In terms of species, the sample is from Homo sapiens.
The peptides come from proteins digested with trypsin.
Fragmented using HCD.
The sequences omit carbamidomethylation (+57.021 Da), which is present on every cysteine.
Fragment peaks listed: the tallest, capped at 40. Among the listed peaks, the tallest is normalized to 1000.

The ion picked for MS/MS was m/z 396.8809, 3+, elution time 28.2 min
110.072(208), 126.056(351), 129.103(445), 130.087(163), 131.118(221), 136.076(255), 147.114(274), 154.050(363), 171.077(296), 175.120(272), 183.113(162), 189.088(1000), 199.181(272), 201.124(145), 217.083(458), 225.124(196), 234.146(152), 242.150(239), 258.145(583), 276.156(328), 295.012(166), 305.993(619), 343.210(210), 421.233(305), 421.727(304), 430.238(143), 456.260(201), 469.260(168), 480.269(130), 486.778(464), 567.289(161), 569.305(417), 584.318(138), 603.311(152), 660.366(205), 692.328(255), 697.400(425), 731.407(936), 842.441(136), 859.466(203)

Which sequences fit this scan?
SELQAIRDEK
Reliability: secure

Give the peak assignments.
[(129.10, "y1-18"), (130.09, "y1-17"), (147.11, "y1"), (189.09, "a2"), (217.08, "b2"), (242.15, "internal LQ"), (258.15, "y2-18"), (276.16, "y2"), (421.23, "y7-18(2+)"), (421.73, "y7-17(2+)"), (430.24, "y7(2+)"), (456.26, "internal AIRD"), (486.78, "y8(2+)"), (660.37, "y5"), (731.41, "y6"), (842.44, "y7-17"), (859.47, "y7")]

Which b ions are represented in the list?
b2.

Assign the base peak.
At m/z 189.088 the ion is a2, which denotes the first 2 residues (SE), charge 1+, minus CO.

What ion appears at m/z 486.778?
It is y8(2+) at m/z 486.778: the last 8 residues (LQAIRDEK), charge 2+.

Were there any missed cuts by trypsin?
Cleavage did not occur after R7; the total is 1.